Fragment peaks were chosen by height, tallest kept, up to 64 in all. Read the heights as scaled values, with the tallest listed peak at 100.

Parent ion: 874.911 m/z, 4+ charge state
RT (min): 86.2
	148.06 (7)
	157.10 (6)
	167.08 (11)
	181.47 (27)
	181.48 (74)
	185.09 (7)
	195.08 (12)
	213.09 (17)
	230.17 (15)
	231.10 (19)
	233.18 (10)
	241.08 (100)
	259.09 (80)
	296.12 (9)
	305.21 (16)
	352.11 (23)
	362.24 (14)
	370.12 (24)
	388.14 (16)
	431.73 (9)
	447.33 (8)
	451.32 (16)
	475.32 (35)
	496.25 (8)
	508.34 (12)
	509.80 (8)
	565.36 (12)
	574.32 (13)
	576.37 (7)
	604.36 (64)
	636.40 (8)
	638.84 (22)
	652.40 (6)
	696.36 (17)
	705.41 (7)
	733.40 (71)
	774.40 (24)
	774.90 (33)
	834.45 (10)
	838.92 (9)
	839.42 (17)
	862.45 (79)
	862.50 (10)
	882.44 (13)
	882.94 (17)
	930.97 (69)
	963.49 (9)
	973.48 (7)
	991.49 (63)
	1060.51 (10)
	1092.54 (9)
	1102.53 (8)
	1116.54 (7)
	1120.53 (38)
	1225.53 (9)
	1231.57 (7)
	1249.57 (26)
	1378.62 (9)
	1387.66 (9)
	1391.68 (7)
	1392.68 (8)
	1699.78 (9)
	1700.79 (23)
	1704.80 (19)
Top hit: (tmtpro)-GLEEEEEEEEEPSEGVDEERPEAGGK(tmtpro)
Assignment confidence: 0.99
PTMs: a TMTpro tag on the N-terminus and a TMTpro tag on K26 | Molecular formula: C132[13C]14H228N32[15N]4O62 | Matched intensity: 77% | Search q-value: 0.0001 | Organism: Mus musculus | Precursor neutral mass: 3495.615 Da | Residues the ladder does not order: G15-V16, P21-E22
Assignments:
	148.06 (7) unknown
	157.10 (6) int. GV
	167.08 (11) int. PS-H2O
	181.47 (27) unknown
	181.48 (74) unknown
	185.09 (7) int. PS
	195.08 (12) unknown
	213.09 (17) unknown
	230.17 (15) unknown
	231.10 (19) int. EE-CO
	233.18 (10) unknown
	241.08 (100) int. EE-H2O
	259.09 (80) int. EE
	296.12 (9) unknown
	305.21 (16) tag ion
	352.11 (23) unknown
	362.24 (14) b1+
	370.12 (24) int. EEE-H2O
	388.14 (16) int. EEE
	431.73 (9) unknown
	447.33 (8) a2+
	451.32 (16) y1+
	475.32 (35) b2+
	496.25 (8) unknown
	508.34 (12) y2+
	509.80 (8) y7++
	565.36 (12) y3+
	574.32 (13) y8++
	576.37 (7) a3+
	604.36 (64) b3+
	636.40 (8) y4+
	638.84 (22) y9++
	652.40 (6) unknown
	696.36 (17) y10++
	705.41 (7) a4+
	733.40 (71) b4+
	774.40 (24) y12++
	774.90 (33) y12++ isotope
	834.45 (10) a5+
	838.92 (9) y13++
	839.42 (17) y13++ isotope
	862.45 (79) b5+
	862.50 (10) y6+
	882.44 (13) y14++
	882.94 (17) y14++ isotope
	930.97 (69) y15++
	963.49 (9) a6+
	973.48 (7) b6-H2O+
	991.49 (63) b6+
	1060.51 (10) unknown
	1092.54 (9) a7+
	1102.53 (8) b7-H2O+
	1116.54 (7) unknown
	1120.53 (38) b7+
	1225.53 (9) unknown
	1231.57 (7) b8-H2O+
	1249.57 (26) b8+
	1378.62 (9) b9+
	1387.66 (9) unknown
	1391.68 (7) unknown
	1392.68 (8) unknown
	1699.78 (9) unknown
	1700.79 (23) unknown
	1704.80 (19) unknown

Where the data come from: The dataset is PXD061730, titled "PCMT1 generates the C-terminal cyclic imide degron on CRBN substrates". The study's record names Homo sapiens and Mus musculus. Recorded for this sample: run type: fraction series; material: hippocampus; tmt channels: wild type and Crbn knockout mice (4 each); fraction: 7. Cleavage enzyme: trypsin. Peptides were fragmented with HCD and the spectra were recorded on Orbitrap Eclipse.